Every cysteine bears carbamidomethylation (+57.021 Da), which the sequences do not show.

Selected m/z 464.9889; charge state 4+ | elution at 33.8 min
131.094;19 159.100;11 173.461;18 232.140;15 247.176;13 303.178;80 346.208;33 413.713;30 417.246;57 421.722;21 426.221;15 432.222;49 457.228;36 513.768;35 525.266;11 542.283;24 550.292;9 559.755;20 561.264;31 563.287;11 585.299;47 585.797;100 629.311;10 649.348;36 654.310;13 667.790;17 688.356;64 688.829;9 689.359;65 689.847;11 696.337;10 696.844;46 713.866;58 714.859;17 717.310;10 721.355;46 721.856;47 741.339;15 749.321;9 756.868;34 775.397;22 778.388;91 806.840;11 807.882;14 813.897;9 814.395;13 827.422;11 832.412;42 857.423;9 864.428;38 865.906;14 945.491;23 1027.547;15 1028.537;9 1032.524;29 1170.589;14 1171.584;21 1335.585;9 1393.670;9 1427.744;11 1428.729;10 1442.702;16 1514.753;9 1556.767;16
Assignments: {"131.094": "z(1) +K", "232.140": "z(2) +T", "303.178": "z(3) +A", "432.222": "z(4) +E", "561.264": "z(5) +E", "689.359": "z(6) +K", "413.713": "z(7) 2+ +H", "457.228": "z(8) 2+ +S", "513.768": "z(9) 2+ +L", "542.283": "z(10) 2+ +G", "1170.589": "z(11) +S", "585.797": "z(11) 2+", "629.311": "z(12) 2+ +S", "721.355": "z(14) 2+ +SP", "756.868": "z(15) 2+ +A", "346.208": "c(3) +QVT", "417.246": "c(4) +A", "688.356": "c(7) +SPS", "775.397": "c(8) +S", "832.412": "c(9) +G", "945.491": "c(10) +L", "1032.524": "c(11) +S", "585.299": "c(12) 2+ +H", "649.348": "c(13) 2+ +K", "713.866": "c(14) 2+ +E", "778.388": "c(15) 2+ +E", "813.897": "c(16) 2+ +A", "864.428": "c(17) 2+ +T", "827.422": "z(7)+H", "1027.547": "z(9)+H", "1442.702": "z(14)+H", "721.856": "z(14) 2+ isotope", "814.395": "c(16) 2+ isotope", "1171.584": "z(11) isotope"}
Putative IDs: {"QVTASPSSGLSHKEEATK": "almost certain"}
PTMs: none
Theoretical neutral mass: 1855.9276 Da
Matched intensity: 76%
Source protein: Tyrosine-protein kinase ABL1 (Abl1, P00520)
Protein positions: 819-836
Observed mass: 1855.926 Da
Residues whose order the peaks leave open: Q1-T3, S5-P6

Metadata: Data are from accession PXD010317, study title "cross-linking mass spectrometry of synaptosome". Sample: Mus musculus. Experimental condition: run type: fraction series; strain: C57BL/6; material: hippocampus; extract: synaptosome fraction; treatment: DSSO cross-linking; fraction: SCX fraction 17. Protease used: trypsin. Fragmentation: ETD; instrument: LTQ Orbitrap Elite.